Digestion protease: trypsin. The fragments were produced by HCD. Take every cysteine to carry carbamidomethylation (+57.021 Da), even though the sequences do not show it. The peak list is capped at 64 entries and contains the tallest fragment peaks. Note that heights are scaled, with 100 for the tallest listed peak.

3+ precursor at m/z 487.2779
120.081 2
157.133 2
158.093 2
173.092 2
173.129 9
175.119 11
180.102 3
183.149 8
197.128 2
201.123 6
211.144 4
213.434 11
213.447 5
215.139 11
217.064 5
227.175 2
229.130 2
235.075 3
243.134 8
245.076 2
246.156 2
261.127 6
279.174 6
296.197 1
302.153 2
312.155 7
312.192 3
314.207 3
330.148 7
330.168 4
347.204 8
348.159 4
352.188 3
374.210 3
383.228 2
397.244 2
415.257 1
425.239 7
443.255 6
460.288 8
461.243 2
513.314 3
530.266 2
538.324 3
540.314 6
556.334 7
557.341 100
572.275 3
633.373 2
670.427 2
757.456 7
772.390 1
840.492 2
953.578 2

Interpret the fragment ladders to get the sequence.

Converting the precursor at m/z 487.2779 (3+) to neutral mass gives 1458.812 Da.

y ladder from the C-terminus, baseline water + proton = 19.018:
y1 175.119: +156.101 = R
y2 246.156: +71.037 = A
y3 347.204: +101.048 = T
y4 460.288: +113.084 = L/I
y5 557.341: +97.053 = P
y6 670.427: +113.086 = L/I
y7 757.456: +87.029 = S
Step from the final y ion to the whole peptide (MH+): 702.36 = a stretch of undetermined residues

From the N-terminus, the b series, with one proton (1.007) as its origin:
b2 243.134: +242.127 = a gap consistent with E + L/I, or K + N
b3 330.168: +87.034 = S
b4 443.255: +113.087 = L/I
b5 556.334: +113.079 = L/I

Joining the ladders at b 556.334 and y 757.456: 147.04 = M(+15.99)

What the steps support is [gap 242.127]SLLM[+15.9949]SLPLTAR; they leave the rest open. Leu and Ile weigh the same, so both are written L.

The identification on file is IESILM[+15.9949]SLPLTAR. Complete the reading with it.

242.127: IE, 242.127 by calculation
Its calculated mass is 1458.812 Da, and the precursor gives 1458.812.

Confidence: high, 99%
Annotated peaks: 557.341 [y5+], 175.119 [y1+], 215.139 [a2+], 173.129 [int(SI-CO)], 347.204 [y3+], 243.134 [b2+], 183.149 [int(LP-CO)], 460.288 [y4+], 425.239 [b4-H2O+], 556.334 [b5+], 312.155 [b3-H2O+], 757.456 [y7+], 330.148 [int(LM[+15.9949]S-H2O)], 443.255 [b4+], 279.174 [y5++], 201.123 [int(SI)], 540.314 [y5-NH3+], 261.127 [int(LM[+15.9949])], 217.064 [int(M[+15.9949]S-H2O)], 330.168 [b3+], 211.144 [int(LP)], 348.159 [int(LM[+15.9949]S)], 314.207 [int(SIL)], 312.192 [int(PLT)], 235.075 [int(M[+15.9949]S)], 538.324 [b5-H2O+], 374.210 [int(ILM[+15.9949])], 227.175 [int(IL)], 840.492 [y8-CH4SO+], 670.427 [y6+], 158.093 [y1-NH3+], 173.092 [int(TA)], 229.130 [y2-NH3+], 246.156 [y2+], 461.243 [int(SILM[+15.9949])], 953.578 [y9-CH4SO+], 383.228 [int(PLTA)], 296.197 [int(SIL-H2O)], 415.257 [a4+], 772.390 [b7-H2O+]